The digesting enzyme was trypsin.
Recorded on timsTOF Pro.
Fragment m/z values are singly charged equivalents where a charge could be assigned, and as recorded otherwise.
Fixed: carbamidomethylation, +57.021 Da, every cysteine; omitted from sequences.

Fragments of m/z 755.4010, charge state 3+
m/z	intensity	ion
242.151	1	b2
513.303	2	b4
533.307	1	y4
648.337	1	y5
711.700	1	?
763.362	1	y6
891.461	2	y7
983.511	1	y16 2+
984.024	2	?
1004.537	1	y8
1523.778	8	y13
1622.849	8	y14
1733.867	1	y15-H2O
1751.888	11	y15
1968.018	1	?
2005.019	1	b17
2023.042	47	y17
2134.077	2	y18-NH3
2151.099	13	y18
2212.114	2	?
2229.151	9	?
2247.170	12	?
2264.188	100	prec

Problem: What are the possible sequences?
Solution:
#1 LQGK[hydroxyisobutyryl]EVGVYEALKDDSWLK [very likely, 90%]

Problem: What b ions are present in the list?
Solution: b2, b4 and b17.

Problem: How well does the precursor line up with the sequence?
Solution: A theoretical m/z of 755.3985 puts the error at +3.3 ppm.

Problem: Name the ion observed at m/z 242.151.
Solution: Peak at m/z 242.151, assigned b2: the first 2 residues (LQ), charge 1+.